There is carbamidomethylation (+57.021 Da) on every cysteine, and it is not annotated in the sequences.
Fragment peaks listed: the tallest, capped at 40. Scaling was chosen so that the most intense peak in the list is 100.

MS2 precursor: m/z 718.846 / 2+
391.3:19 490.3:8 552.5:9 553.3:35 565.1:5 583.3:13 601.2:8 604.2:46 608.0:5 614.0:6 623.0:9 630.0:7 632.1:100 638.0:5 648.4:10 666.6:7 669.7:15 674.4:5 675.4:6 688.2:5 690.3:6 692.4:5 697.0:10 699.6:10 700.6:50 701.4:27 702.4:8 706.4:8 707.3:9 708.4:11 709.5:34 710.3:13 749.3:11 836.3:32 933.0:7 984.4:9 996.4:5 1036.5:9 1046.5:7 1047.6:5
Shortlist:
1. SSPESLSTSAVSER (confident, 99%)
Modified residues: none | Share of listed intensity explained: 46% | Bonds covered: 8 of 13 | Protein match: Sec-independent protein translocase protein TATA, chloroplastic (KP509_14G028900, A0A8T2T6L9) | Protein positions: 133-146 | Species: Ceratopteris richardii | Residues the ladder does not order: P3-E4, S5-L6, S9-A10, S12-R14
Assignments:
m/z 391.3: y3
m/z 490.3: y4
m/z 648.4: y6
m/z 749.3: y7
m/z 836.3: y8
m/z 1036.5: y10
m/z 632.1: y12^2+
m/z 675.4: y13^2+
m/z 601.2: b6
m/z 688.2: b7
m/z 1046.5: b11
m/z 623.0: y12-H2O^2+
m/z 583.3: b6-H2O or y11^2+
m/z 709.5: parent-H2O^2+
m/z 1047.6: b11 isotope

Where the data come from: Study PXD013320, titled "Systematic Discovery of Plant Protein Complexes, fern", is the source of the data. Origin (species): Ceratopteris richardii. Sample conditions: run type: fraction series; material: frond extract; extract: native extract, size exclusion chromatography. Enzyme: trypsin. Instrument: Orbitrap Fusion. The fragment scans are low resolution (about ±0.5 m/z).